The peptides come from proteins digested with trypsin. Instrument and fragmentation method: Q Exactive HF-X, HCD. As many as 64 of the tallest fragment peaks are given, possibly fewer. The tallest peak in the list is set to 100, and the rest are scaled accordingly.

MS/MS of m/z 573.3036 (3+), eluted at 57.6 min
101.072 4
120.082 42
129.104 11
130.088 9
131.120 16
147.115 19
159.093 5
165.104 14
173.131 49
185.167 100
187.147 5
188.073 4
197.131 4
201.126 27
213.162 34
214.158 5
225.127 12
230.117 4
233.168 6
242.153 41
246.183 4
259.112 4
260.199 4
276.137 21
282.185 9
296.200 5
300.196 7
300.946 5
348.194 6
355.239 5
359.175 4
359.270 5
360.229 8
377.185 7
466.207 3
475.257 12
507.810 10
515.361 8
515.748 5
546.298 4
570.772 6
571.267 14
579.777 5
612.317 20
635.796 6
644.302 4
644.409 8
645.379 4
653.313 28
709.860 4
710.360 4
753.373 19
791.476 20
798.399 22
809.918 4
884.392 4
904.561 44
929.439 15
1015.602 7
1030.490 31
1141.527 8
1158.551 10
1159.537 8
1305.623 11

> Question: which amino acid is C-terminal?
K, that is, lysine.

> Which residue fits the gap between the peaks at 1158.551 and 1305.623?
The gap equals 147.072 and corresponds to phenylalanine (F), which has a residue mass of 147.068.

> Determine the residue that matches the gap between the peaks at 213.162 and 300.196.
A difference of 87.034 is observed; it matches serine (S), residue mass 87.032.

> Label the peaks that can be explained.
y1 +K = 147.115, y2 +V = 246.183, y3 +N = 360.229, y4 +D = 475.257, y5 +H = 612.317, y6 +W = 798.399, y7 +M = 929.439, y8 +T = 1030.490, y8++ = 515.748, y9 +Q = 1158.551, y9++ = 579.777, y10 +F = 1305.623, y10++ = 653.313, y11++ +I = 709.860, y12++ +S = 753.373, y13++ +L = 809.918, b2 +VL = 213.162, b3 +S = 300.196, y1-H2O = 129.104, y1-NH3 = 130.088, y9-NH3 = 1141.527, y9-H2O++ = 570.772, y9-NH3++ = 571.267, y10-H2O++ = 644.302, b3-H2O = 282.185, a2 = 185.167, internal LS-CO = 173.131, internal LS = 201.126, internal QT = 230.117, internal FQ = 276.137, internal SIF = 348.194, internal FQT-H2O = 359.175, internal FQT = 377.185, internal HDNV = 466.207, imm. Q = 101.072, imm. F = 120.082, imm. W = 159.093, y11++ M+1 = 710.360

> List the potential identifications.
VLSIFQTMWHDNVK [0.99]

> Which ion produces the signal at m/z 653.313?
That's y10++ at m/z 653.313, in other words the last 10 residues (FQTMWHDNVK), charge 2+.

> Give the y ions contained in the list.
y1, y2, y3, y4, y5, y6, y7, y8, y9, y10, y11, y12 and y13.

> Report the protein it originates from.
Polyphosphate kinase (ppk, A0AB35G0G9, Leuconostoc gelidum), residues 634 to 647.